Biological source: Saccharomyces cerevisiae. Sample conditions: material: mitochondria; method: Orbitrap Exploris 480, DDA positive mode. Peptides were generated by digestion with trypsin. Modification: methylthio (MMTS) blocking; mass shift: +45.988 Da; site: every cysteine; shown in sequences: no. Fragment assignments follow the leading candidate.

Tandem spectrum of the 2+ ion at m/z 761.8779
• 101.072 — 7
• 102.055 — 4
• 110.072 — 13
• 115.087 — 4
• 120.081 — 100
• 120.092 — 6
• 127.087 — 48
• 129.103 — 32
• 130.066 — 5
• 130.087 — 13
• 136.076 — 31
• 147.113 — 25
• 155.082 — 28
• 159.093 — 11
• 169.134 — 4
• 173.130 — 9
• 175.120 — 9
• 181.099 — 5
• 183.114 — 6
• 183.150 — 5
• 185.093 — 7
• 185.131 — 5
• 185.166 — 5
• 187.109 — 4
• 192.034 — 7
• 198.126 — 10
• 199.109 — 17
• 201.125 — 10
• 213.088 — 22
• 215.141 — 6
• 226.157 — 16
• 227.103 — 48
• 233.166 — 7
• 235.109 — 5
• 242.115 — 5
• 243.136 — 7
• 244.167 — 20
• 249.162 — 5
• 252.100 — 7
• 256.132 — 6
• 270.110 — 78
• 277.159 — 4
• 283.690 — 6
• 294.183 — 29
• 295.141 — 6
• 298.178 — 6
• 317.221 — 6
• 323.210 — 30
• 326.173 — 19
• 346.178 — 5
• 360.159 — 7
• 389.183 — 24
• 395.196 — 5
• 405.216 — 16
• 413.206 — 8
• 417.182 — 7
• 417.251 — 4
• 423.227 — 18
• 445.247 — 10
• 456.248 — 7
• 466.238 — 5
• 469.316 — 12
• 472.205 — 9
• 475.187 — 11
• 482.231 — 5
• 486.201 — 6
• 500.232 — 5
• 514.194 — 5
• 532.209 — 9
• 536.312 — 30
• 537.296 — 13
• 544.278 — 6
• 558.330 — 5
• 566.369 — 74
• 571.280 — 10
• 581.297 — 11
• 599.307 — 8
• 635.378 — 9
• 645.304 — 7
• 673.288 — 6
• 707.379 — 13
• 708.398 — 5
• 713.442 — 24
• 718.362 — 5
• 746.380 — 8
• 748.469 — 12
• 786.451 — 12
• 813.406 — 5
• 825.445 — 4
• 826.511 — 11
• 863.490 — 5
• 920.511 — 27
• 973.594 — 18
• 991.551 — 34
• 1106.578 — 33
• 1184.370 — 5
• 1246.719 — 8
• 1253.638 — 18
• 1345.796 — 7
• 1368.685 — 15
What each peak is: 147.113 -> y1 | 294.183 -> y2 | 423.227 -> y3 | 536.312 -> y4 | 635.378 -> y5 | 748.469 -> y6 | 863.490 -> y7 | 920.511 -> y8 | 991.551 -> y9 | 1106.578 -> y10 | 1253.638 -> y11 | 1368.685 -> y12 | 155.082 -> b2 | 270.110 -> b3 | 417.182 -> b4 | 532.209 -> b5 | 129.103 -> y1-H2O | 130.087 -> y1-NH3 | 277.159 -> y2-NH3 | 405.216 -> y3-H2O | 252.100 -> b3-H2O | 514.194 -> b5-H2O | 127.087 -> a2 | 242.115 -> a3 | 389.183 -> a4 | 185.093 -> internal-PD-CO | 213.088 -> internal-PD | 215.141 -> internal-IE-CO | 243.136 -> internal-IE | 360.159 -> internal-PDF | 475.187 -> internal-PDFD | 102.055 -> Imm-E | 120.081 -> Imm-F
Suggested sequence: GPDFDAGDLVIEFK
Estimated probability: 0.99
Molecular formula: C70H103N15O23; Calculated mass: 1521.7351 Da; Error: +4.0 ppm; Backbone bonds with an ion: 12 of 13; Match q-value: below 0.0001; Protein match: DnaJ-related protein SCJ1 (SCJ1, P25303); Precursor neutral mass: 1521.741 Da; Order not fixed by the main ion series: G1-P2